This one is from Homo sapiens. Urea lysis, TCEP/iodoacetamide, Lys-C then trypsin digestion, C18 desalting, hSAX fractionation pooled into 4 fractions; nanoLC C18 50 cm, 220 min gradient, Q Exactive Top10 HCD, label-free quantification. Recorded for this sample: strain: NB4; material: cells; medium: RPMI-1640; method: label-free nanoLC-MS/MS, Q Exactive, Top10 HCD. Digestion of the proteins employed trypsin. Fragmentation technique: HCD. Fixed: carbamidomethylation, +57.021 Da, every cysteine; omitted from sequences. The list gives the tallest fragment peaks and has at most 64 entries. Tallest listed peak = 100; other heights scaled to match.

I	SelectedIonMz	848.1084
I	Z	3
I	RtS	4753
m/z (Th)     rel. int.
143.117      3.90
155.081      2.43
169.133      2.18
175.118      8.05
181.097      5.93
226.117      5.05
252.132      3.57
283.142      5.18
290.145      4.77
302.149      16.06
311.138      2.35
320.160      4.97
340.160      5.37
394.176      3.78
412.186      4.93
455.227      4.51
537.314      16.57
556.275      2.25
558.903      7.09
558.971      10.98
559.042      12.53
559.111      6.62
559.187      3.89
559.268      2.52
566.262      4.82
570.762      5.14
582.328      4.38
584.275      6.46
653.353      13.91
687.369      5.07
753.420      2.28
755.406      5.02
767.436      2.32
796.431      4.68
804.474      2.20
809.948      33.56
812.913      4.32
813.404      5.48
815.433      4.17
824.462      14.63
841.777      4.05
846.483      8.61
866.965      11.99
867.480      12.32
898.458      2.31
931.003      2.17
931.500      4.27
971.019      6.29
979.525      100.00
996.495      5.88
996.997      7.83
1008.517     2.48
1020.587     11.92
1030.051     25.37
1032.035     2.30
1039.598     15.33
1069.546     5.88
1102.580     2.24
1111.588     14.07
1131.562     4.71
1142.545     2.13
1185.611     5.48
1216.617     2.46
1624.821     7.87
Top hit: ATFYTPQNPSSLAPAPLRPLEDR picked at isotope +1 [90%]
Modified residues: none
Calculated mass: 2540.3023 Da
Explained intensity: 55%
Backbone bonds with an ion: 9 of 22
Protein: G-protein-signaling modulator 3 (GPSM3, Q9Y4H4)
Protein's organism: Homo sapiens
Ions assigned:
y1	175.118
y2	290.145
y10^2+	582.328
y15^2+	809.948
y16^2+	866.965
y17^2+	931.003
y18^2+	979.525
y19^2+	1030.051
y20^2+	1111.588
b3	320.160
b5	584.275
y18-17^2+	971.019
y20-18^2+	1102.580
b2-18	155.081
b3-18	302.149
b5-18	566.262
b19-17^2+	996.997
a5	556.275
parent-18^3+	841.777
internal-PQ	226.117
internal-FY-28	283.142
internal-FY	311.138
internal-PQN	340.160
internal-TFY-18	394.176
internal-TFY	412.186
y17^2+ M+1	931.500